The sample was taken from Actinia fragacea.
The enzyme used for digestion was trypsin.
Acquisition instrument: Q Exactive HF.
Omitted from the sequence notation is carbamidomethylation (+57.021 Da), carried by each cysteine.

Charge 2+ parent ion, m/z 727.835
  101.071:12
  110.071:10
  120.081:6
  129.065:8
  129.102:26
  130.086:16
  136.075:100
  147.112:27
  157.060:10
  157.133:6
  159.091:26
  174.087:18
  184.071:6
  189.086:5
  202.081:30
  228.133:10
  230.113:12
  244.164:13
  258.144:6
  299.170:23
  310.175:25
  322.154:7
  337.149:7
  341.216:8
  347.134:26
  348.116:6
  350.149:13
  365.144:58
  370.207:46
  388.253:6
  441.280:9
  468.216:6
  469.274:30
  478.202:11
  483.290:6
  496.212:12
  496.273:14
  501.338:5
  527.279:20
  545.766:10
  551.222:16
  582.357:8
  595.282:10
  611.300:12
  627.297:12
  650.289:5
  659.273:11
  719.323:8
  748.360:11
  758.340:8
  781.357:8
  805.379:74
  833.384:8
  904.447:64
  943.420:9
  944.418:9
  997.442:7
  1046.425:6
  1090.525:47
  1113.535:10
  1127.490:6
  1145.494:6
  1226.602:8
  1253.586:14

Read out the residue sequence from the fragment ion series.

A precursor at m/z 727.835 with charge 2+ means a neutral mass of 1453.655 Da.

y-ion ladder, read starting at the C-terminus, from H2O plus a proton (19.018):
y1 147.112: +128.094 = K
y2 310.175: +163.063 = Y
y(n) 496.273: +186.098 = a gap that may be W, or S + V (this step gives no order)
y(n) 611.300: +115.027 = D
y(n) 748.360: +137.060 = H
y(n) 805.379: +57.019 = G
y(n) 904.447: +99.068 = V
y(n) 1090.525: +186.078 = W
y(n) 1253.586: +163.061 = Y
Gap from the last y ion to MH+: 201.08 = a gap that may be N + S (this step gives no order)

With a proton (1.007) as the starting point, the b ladder from the N-terminus reads:
b2 202.081: +201.074 = a gap that may be N + S (this step gives no order)
b3 365.144: +163.063 = Y
b4 551.222: +186.078 = W
b5 650.289: +99.067 = V
b(n) 1046.425: +396.136 = a gap that this step does not resolve
b(n) 1145.494: +99.069 = V
Step from the last b ion to MH+ less water: 291.16 = a gap that may be K + Y (this step gives no order)

The complement of y 496.273 lies 87.03 from b 1046.425: S

That gives [201.074]YWVGHDSVYK; these steps do not settle the rest.

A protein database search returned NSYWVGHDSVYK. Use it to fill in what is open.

NS weighs 201.075, for the gap of 201.074.
The whole peptide comes to 1453.663 Da, against 1453.655 measured.

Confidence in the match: very likely
What each peak is:
110.071	H immonium
129.102	y1-H2O
130.086	y1-NH3
136.075	Y immonium
147.112	y1
159.091	W immonium
174.087	a2
184.071	b2-H2O
202.081	b2
310.175	y2
322.154	internal YW-CO
337.149	a3
347.134	b3-H2O
348.116	b3-NH3
350.149	internal YW
365.144	b3
496.273	y4
545.766	y9^2
551.222	b4
611.300	y5
627.297	y10^2
650.289	b5
719.323	precursor-NH3^2
748.360	y6
805.379	y7
904.447	y8
1046.425	b9
1090.525	y9
1127.490	b10-H2O
1145.494	b10
1253.586	y10